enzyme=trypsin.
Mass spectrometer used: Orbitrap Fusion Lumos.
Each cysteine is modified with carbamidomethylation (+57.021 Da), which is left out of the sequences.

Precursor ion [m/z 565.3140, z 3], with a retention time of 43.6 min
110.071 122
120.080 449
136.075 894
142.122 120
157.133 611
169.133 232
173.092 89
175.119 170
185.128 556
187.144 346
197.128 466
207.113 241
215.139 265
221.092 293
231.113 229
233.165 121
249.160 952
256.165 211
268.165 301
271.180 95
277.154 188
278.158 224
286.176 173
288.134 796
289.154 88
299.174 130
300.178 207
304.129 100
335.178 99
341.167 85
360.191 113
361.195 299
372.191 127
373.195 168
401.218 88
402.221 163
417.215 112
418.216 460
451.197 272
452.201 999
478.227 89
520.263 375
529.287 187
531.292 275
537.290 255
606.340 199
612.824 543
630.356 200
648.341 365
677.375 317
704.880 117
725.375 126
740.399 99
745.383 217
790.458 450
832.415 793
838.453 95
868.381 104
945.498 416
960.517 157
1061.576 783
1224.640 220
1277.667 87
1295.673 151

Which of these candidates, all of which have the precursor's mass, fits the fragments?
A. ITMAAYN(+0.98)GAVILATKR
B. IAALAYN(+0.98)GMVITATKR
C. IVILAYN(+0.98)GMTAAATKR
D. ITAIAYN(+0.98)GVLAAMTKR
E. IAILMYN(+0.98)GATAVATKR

Chosen: D (ITAIAYN(+0.98)GVLAAMTKR). b and y ion matches: 4 for A, 3 for B, 1 for C, 14 for D and 2 for E.

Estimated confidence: 95%
Ions assigned: {"136.08": "imm(Y)", "1061.58": "y10", "612.82": "y11++", "197.13": "b2-H2O", "790.46": "y7", "648.34": "y12++", "187.14": "a2", "677.38": "y6", "268.17": "b3-H2O", "531.29": "y10++", "215.14": "b2", "1224.64": "y11", "256.17": "internal AIA", "606.34": "y5", "286.18": "b3", "175.12": "y1", "1295.67": "y12", "704.88": "y13++", "740.40": "y14++", "1277.67": "y12-H2O"}